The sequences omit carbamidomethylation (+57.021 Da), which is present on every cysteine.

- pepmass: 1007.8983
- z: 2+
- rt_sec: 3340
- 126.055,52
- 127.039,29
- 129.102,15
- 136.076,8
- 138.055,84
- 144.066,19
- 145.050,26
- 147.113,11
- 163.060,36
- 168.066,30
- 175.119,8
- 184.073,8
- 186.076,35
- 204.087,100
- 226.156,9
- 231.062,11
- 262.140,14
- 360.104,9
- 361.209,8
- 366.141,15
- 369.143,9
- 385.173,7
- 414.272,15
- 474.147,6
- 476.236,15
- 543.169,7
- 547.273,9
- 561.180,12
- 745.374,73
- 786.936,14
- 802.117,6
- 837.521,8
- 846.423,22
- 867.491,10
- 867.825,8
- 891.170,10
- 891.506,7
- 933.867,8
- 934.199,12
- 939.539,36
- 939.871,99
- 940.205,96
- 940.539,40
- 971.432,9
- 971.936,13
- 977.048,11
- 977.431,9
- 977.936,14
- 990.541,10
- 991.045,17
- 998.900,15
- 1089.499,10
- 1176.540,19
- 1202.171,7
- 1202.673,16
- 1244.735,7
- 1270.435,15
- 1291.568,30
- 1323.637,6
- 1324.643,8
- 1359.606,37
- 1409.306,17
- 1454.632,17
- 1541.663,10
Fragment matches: 147.113 (y1+); 262.140 (y2+); 361.209 (y3+); 476.236 (y4+); 547.273 (y5+); 745.374 (y7+); 846.423 (y8+); 1089.499 (y10+); 1176.540 (y11+); 1291.568 (y12+); 1454.632 (y13+); 1541.663 (y14+); 231.062 (b2+); 360.104 (b3+); 474.147 (b4+); 561.180 (b5+); 1270.435 (b11+); 129.102 (y1-H2O+); 543.169 (b5-H2O+); 998.900 (prec-H2O++); 385.173 (int PTAD); 136.076 (Y immonium)
Candidate sequences:
1. DDENSYDSDQTPTADVDK, very strong
Modified residues: none
Elemental formula: C80H119N21O40
Precursor mass error: -5.1 ppm
Intensity explained: 25%
Bond coverage: 14 of 17

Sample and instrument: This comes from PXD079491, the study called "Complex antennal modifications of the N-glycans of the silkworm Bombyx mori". Species of origin: Bombyx mori. The sample: extract: HILIC glycopeptide enrichment, trypsin in-solution digest. Proteolysis was carried out with trypsin. The peptide ions were fragmented by HCD; the mass spectrometer was Q Exactive HF.